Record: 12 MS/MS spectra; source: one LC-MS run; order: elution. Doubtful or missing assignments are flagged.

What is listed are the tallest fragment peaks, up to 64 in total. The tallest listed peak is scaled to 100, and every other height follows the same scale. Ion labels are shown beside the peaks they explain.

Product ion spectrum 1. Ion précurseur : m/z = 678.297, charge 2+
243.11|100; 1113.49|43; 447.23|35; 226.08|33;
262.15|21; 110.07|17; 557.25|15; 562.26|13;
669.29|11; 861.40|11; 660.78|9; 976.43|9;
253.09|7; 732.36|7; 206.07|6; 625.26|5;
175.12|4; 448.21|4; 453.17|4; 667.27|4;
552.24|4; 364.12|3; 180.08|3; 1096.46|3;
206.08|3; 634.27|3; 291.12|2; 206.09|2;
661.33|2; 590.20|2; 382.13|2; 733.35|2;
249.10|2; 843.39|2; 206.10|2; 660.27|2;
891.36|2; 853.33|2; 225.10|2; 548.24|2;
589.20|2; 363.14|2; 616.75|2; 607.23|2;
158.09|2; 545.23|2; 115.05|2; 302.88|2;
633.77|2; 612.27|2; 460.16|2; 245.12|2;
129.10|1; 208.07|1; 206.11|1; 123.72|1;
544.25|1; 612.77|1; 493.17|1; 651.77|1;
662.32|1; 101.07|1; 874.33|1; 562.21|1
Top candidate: no reliable match

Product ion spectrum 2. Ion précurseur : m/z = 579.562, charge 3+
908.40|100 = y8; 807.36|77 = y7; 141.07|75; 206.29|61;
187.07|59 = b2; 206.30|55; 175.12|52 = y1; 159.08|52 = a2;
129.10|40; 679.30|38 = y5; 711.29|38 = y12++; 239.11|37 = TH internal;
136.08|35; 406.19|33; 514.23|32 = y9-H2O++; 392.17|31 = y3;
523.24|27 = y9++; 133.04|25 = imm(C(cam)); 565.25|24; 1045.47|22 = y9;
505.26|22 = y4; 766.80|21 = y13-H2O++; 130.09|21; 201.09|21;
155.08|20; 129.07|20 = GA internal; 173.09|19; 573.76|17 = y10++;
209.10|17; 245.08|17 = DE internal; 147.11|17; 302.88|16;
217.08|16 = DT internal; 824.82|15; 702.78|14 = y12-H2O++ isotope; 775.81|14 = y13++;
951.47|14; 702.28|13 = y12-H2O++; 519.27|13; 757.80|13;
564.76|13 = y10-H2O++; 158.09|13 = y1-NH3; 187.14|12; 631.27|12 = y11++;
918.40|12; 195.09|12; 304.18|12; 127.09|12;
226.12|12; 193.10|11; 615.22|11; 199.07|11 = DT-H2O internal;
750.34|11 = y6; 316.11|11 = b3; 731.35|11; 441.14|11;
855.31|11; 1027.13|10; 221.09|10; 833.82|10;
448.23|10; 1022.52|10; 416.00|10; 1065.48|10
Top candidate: ADEC(cam)DTHTGAC(pam)LGC(cam)R
Probability: 0.90

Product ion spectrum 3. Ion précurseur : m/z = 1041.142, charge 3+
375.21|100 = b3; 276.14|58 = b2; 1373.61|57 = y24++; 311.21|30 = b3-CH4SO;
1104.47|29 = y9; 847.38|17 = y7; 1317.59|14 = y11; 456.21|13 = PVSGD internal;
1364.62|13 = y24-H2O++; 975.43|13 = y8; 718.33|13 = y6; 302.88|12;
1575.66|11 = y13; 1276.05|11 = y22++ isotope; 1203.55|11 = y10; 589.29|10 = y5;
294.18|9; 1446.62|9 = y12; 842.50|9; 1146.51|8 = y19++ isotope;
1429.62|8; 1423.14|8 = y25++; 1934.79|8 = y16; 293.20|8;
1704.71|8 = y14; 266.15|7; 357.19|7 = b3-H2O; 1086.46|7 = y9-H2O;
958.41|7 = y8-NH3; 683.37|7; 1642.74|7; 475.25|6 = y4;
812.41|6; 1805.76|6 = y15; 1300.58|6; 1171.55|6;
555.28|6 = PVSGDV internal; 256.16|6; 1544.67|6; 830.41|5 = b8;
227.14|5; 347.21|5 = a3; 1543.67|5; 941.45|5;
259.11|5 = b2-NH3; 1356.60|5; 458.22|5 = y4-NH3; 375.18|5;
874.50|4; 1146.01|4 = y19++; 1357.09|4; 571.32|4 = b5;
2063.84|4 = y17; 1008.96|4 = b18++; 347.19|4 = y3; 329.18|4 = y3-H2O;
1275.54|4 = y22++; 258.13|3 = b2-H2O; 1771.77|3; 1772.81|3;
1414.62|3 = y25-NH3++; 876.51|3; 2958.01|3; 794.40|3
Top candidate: M(ox)KVPVSGDVKEETEEENVEQEENQEAK picked at isotope +1
Probability: 0.99

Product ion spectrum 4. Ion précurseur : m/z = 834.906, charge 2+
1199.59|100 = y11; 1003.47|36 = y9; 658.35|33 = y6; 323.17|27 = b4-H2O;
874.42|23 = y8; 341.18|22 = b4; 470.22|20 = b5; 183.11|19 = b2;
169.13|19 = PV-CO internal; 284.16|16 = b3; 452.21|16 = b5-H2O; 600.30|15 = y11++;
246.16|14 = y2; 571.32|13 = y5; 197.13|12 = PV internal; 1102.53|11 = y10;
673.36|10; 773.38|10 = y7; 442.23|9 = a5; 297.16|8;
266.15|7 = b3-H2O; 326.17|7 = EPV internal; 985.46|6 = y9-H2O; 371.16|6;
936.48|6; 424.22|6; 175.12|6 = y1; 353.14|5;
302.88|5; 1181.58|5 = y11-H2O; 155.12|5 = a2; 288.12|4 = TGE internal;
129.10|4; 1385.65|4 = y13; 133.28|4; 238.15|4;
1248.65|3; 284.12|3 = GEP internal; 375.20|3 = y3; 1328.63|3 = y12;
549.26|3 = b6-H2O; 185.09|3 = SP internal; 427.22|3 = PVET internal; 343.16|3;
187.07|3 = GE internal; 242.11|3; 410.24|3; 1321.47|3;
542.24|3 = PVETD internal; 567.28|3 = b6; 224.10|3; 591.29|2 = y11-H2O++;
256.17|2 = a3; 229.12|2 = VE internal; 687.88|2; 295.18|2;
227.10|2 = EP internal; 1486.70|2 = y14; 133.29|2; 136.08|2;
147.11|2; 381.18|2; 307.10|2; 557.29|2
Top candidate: (+26)-VGTGEPVETDSPVEAR
Probability: 0.80
Competing matches: none of these (0.20)

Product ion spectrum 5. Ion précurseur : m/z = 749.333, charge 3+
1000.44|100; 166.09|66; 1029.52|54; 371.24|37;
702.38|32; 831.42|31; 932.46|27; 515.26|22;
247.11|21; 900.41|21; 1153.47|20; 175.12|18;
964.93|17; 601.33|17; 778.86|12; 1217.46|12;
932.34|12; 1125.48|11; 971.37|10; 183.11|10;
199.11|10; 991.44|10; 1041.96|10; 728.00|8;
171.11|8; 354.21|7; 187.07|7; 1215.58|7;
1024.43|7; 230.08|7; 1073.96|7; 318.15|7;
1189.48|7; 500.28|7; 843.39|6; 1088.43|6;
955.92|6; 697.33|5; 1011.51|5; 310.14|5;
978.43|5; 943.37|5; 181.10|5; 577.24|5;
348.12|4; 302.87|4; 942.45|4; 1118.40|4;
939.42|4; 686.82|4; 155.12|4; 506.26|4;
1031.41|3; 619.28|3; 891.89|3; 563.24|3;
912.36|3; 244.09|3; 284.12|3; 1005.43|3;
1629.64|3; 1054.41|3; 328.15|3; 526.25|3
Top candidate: none found

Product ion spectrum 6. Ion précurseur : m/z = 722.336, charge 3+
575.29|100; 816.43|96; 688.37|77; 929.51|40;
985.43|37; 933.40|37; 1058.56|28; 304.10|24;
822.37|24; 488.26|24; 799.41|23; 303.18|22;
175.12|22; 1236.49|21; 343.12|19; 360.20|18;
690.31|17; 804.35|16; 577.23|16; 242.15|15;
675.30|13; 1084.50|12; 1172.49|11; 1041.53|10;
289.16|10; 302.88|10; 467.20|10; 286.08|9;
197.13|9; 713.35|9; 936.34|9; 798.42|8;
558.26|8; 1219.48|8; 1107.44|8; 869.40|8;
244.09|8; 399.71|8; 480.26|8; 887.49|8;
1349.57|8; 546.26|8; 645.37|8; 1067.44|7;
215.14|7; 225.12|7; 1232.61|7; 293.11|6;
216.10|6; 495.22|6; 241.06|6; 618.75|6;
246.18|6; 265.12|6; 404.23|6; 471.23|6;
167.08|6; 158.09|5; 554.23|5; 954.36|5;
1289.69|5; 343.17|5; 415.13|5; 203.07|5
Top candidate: no confident match

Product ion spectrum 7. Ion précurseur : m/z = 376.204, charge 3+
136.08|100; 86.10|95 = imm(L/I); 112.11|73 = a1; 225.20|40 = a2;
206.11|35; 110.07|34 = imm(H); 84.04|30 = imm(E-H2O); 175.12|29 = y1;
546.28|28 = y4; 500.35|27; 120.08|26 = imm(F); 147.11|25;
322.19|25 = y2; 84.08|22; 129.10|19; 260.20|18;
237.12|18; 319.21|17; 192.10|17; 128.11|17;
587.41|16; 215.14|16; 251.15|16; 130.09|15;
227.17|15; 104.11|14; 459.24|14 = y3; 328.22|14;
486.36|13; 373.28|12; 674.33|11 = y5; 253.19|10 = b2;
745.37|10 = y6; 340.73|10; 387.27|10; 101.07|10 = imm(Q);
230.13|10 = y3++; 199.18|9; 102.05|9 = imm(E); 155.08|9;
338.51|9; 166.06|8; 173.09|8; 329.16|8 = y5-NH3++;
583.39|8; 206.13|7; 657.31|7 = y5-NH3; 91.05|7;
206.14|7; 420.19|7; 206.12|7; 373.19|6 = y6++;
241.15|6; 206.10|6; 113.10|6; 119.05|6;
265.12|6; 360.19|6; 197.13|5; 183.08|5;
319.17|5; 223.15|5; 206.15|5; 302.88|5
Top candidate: (+26)-LLEAQSHFR
Probability: 0.80
Competing matches: none of these (0.20)

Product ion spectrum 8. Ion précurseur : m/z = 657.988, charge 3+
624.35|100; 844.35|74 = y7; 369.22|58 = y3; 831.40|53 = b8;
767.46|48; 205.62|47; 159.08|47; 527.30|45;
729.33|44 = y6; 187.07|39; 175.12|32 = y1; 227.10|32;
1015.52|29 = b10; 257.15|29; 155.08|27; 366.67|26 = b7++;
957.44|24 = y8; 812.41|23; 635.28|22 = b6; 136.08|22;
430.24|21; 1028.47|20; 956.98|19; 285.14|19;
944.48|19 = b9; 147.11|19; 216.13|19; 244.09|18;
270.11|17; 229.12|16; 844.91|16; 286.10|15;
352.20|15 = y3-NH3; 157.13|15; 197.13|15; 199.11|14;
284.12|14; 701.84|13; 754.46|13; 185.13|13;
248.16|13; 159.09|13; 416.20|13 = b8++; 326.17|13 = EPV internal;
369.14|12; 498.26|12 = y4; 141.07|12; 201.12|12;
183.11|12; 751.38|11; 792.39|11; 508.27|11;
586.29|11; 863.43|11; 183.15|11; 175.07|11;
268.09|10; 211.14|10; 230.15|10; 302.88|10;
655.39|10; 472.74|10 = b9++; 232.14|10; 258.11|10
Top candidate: PSHPSEPVLAIDAC(cam)EPPR
Probability: 0.99

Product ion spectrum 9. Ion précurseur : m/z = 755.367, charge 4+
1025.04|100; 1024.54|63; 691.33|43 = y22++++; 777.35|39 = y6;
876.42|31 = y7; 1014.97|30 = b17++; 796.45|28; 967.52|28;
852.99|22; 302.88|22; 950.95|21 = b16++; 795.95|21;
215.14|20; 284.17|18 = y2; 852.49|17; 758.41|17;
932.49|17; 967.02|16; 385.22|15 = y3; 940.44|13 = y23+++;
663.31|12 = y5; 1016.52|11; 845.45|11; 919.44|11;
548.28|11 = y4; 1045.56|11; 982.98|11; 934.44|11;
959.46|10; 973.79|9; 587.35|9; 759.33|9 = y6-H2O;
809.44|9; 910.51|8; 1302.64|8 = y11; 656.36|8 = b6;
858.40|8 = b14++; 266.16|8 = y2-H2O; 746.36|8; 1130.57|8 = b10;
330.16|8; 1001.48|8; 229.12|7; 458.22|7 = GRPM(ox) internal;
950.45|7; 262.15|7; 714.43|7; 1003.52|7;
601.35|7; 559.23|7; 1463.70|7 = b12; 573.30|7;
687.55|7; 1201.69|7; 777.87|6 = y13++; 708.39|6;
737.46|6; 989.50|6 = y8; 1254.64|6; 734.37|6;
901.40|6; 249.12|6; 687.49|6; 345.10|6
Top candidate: VVGRPM(ox)PETFWFHN(deam)GQQIVNDYTHK picked at isotope +1
Probability: 0.90

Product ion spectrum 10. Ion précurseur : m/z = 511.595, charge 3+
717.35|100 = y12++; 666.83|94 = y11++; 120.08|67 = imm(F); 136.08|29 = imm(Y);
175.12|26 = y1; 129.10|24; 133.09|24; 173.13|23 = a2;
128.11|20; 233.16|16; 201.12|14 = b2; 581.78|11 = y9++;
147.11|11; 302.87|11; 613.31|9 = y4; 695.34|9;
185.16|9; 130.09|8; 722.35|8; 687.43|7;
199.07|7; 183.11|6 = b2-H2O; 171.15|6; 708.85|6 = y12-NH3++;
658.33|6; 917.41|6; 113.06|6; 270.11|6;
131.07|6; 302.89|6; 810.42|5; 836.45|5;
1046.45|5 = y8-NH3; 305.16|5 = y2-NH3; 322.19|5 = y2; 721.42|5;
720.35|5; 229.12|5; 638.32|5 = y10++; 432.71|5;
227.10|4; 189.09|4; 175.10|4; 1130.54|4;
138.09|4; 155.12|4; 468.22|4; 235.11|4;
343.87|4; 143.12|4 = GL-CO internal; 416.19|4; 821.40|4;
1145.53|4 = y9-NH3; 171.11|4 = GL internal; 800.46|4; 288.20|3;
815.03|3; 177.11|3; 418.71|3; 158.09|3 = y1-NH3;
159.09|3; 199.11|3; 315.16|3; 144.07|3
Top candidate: VTGLVEGLEYQFR and a sodium ion in place of a proton (+21.982 Da), position not fixed by the fragments
Probability: 0.90

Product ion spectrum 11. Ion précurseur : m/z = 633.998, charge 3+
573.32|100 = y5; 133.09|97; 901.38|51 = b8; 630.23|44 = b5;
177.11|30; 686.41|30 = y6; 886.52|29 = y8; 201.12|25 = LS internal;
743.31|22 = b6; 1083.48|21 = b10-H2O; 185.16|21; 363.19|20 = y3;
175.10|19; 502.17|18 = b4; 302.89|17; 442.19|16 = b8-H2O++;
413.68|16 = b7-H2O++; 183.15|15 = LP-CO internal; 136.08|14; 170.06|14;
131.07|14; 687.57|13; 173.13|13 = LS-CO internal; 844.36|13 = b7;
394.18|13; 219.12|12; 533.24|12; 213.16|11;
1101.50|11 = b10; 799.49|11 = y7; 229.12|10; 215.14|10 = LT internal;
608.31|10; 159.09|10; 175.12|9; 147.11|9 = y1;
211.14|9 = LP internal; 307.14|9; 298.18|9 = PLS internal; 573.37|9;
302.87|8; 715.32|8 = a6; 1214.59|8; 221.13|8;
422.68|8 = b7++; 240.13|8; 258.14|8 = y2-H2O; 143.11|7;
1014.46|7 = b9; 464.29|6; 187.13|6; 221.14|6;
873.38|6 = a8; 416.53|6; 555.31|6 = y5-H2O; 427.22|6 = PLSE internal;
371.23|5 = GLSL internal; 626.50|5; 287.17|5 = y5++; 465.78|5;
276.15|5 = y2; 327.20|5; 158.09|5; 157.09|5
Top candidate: C(pyrocam)RSDQLTGLSLLPLSEK
Probability: 0.70
Competing matches: none of these (0.30)

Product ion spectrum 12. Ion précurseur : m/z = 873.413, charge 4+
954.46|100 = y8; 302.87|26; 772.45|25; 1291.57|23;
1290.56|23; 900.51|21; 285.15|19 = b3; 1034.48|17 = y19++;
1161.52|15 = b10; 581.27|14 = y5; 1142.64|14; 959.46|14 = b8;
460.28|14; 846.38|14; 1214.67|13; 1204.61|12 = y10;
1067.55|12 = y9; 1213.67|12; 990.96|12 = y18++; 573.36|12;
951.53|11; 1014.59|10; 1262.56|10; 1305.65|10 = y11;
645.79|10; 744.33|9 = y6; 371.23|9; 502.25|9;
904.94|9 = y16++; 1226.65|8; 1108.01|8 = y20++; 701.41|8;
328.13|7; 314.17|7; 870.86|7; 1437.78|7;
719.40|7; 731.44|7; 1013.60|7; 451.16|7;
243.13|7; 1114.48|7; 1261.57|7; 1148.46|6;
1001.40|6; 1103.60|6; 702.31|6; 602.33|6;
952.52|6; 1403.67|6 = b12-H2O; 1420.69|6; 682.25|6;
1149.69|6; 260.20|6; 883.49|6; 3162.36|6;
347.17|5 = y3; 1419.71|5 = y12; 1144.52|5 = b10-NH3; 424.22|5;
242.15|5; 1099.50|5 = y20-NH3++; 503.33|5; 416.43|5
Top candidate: GQVLFNNWDSIFSGDGGQFNTHIPIYSFDGR picked at isotope +2
Probability: 0.99

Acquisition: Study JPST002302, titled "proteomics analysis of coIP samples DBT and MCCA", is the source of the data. Sample species: Mus musculus. Conditions of this sample: genotype: wild type; treatment: anti-MCCA antibody pull-down. Enzymatic digestion was performed using trypsin. Measured on Q Exactive (HCD).